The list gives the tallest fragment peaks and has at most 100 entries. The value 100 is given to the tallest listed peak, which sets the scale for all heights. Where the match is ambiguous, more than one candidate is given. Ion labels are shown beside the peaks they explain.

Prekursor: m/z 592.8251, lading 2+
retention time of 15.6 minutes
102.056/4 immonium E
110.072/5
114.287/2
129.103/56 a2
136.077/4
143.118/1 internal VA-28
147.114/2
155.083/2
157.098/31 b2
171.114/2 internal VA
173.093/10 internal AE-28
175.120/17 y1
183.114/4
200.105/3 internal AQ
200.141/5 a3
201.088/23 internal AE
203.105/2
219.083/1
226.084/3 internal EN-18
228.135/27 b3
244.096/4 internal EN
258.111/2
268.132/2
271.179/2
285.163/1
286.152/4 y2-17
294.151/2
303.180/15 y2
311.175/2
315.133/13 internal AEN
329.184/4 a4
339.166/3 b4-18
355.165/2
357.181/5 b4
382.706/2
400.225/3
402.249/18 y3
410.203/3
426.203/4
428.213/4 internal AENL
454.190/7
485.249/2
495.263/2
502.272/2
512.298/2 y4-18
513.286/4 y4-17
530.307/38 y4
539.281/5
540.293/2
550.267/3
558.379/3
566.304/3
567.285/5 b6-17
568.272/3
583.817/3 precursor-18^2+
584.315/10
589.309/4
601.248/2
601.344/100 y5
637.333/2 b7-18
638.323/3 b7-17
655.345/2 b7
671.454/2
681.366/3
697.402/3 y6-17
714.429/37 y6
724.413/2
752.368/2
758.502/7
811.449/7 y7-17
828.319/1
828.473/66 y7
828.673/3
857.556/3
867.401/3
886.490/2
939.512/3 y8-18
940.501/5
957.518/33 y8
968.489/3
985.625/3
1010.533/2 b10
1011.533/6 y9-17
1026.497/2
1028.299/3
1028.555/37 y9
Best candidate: GVAENLAQVQR [0.99]
Modifications: none | Molecular formula: C49H85N17O17 | Calculated monoisotopic mass: 1183.6309 Da | Explained intensity: 82% | Bond coverage: 9 of 10 | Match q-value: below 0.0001 | Protein: Pyridoxal phosphate homeostasis protein (DEACI_0174, A0A8S0VYB7) | Position in protein: 2-12 | Protein's organism: Acididesulfobacillus acetoxydans | Measured neutral mass: 1183.636 Da
Probably mixed in: HSETIITEDYSQAQR, charge 3, m/z 593.29; its peaks: 502.272: y4; 568.272: b5; 589.309: y5; 752.368: y6; 867.401: y7

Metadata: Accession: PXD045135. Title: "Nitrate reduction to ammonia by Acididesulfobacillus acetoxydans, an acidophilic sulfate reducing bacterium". Sample: Acididesulfobacillus acetoxydans. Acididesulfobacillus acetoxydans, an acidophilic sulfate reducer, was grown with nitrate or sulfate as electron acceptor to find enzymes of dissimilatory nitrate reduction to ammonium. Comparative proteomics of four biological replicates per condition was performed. Sample conditions: strain: DSM 29876; material: cells; medium: anoxic basal medium with glycerol and yeast extract; time: mid-exponential phase; treatment: sulfate as electron acceptor (20 mM sulfate). Digestion of the proteins employed trypsin. Setup: Orbitrap Exploris 480, HCD.